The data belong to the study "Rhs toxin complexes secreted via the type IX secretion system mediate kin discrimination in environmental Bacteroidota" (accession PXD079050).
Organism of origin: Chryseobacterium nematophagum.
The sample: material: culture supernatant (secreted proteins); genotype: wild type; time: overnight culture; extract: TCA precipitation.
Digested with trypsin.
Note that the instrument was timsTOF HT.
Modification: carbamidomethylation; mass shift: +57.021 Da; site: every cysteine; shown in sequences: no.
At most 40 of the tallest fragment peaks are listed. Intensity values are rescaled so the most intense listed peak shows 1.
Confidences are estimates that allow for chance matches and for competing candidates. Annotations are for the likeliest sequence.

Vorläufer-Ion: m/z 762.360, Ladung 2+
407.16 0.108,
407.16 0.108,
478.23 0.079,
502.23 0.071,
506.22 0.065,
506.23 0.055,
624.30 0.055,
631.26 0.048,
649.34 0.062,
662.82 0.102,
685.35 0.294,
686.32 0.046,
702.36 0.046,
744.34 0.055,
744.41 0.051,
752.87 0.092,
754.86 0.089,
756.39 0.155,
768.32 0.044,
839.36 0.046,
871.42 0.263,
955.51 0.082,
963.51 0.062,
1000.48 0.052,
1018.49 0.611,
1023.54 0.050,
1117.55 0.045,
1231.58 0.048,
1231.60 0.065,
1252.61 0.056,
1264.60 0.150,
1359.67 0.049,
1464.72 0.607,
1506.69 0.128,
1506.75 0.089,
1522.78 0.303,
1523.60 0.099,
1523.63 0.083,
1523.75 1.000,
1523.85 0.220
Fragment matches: 685.35: y7, 756.39: y8 +A, 871.42: y9 +N[+0.9840], 1018.49: y10 +F, 1117.55: y11 +V, 1231.60: y12 +N, 407.16: b3 +YEN, 506.23: b4 +V, 768.32: b6 +FN[+0.9840], 839.36: b7 +A, 1000.48: y10-H2O, 478.23: a4
Top candidate: YENVFN[+0.9840]APADAPSK
Match probability: 90%
Lower-ranked matches: n/a
Modifications: deamidation on N6
Share of listed intensity explained: 32%
Bonds covered: 6 of 13
Observed mass: 1522.705 Da